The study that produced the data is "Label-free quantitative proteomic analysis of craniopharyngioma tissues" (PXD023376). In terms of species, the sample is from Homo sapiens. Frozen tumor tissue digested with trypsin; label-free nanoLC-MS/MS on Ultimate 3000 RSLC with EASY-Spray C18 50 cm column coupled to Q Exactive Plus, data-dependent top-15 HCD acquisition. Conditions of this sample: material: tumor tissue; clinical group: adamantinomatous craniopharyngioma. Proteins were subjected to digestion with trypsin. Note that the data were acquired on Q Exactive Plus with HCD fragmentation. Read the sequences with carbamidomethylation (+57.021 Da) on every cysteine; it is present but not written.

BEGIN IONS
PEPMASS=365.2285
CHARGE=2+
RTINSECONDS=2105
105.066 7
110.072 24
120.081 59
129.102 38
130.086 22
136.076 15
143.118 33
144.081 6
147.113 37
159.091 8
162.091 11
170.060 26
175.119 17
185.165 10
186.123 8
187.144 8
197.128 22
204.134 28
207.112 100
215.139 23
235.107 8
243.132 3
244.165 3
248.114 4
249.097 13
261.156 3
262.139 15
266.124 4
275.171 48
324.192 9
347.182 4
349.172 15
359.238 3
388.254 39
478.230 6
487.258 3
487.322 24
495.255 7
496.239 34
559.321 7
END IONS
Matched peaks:
- y(1) +K, 147.113
- y(2) +G, 204.134
- y(3) +A, 275.171
- y(4) +L, 388.254
- y(5) +V, 487.322
- y(5)^2, 244.165
- b(2) +EL, 243.132
- y(1)-H2O, 129.102
- y(1)-NH3, 130.086
- y(2)-H2O, 186.123
- b(3)-H2O, 324.192
- a(2), 215.139
Peptide candidates:
1) ELVLAGK - 99%
Chemical formula: C33H60N8O10; Calculated mass: 728.4432 Da; Mass error: -1.1 ppm; Bond coverage: 5 of 6; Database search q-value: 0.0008; From protein: Dynactin subunit 4 (DCTN4, Q9UJW0); Stretches of unproven order: E1-L2